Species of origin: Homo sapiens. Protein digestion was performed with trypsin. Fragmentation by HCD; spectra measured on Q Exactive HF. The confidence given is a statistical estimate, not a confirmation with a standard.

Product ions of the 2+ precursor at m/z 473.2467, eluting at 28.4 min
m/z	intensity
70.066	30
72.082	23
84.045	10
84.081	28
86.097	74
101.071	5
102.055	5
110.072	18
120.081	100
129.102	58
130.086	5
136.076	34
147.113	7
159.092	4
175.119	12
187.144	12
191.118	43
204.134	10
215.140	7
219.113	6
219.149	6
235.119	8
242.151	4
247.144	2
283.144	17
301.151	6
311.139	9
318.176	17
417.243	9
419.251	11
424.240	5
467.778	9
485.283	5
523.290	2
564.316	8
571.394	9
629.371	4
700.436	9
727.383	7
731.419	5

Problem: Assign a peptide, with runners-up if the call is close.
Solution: AFYFVNGK
Confidence: 99%

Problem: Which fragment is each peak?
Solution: 72.082: immonium V | 84.081: immonium K-NH3 | 120.081: immonium F | 129.102: y1-H2O | 130.086: y1-NH3 | 136.076: immonium Y | 147.113: y1 | 191.118: a2 | 204.134: y2 | 219.113: b2 | 219.149: int. FV-CO | 247.144: int. FV | 283.144: int. FY-CO | 301.151: y3-NH3 | 311.139: int. FY | 318.176: y3 | 417.243: y4 | 564.316: y5 | 727.383: y6